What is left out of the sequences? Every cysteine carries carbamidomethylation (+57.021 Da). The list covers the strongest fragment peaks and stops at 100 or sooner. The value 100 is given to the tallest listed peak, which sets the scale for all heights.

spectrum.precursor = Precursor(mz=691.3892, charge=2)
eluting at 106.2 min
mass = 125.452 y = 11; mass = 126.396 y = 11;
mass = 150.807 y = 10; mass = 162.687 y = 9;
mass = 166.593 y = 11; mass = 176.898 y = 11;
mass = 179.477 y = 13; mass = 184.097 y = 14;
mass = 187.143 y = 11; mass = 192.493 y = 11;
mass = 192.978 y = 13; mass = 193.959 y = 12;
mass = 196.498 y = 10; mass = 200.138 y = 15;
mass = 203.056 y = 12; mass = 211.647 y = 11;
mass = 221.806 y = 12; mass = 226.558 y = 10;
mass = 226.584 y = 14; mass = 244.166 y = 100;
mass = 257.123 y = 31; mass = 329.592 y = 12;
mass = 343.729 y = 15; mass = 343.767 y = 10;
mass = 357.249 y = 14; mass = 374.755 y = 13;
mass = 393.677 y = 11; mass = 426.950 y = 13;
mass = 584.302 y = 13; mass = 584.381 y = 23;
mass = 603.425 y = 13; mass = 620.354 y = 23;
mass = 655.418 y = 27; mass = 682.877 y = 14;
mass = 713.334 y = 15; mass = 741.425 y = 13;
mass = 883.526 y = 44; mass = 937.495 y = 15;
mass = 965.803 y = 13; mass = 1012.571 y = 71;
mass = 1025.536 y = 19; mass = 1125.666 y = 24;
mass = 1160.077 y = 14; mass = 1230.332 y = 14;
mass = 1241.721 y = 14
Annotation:
244.166,y2+ +PK
357.249,y3+ +L
584.381,y5+ +NL
655.418,y6+ +A
883.526,y7+ +K(+100.02)
1012.571,y8+ +E
1125.666,y9+ +L
620.354,y10++ +N
257.123,b3+ +AAN
1025.536,b9+
682.877,parent-NH3++
Call: AANLEK(+100.02)ANLLPK 90%
Modifications: succinylation on K6
Precursor error: +1.9 ppm
Cleavages seen: 8 of 11
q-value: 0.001
Precursor neutral mass: 1380.764 Da

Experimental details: Sample source (organism): Saccharomyces cerevisiae. Protease: trypsin. Spectra were recorded on LTQ Orbitrap Elite using HCD fragmentation.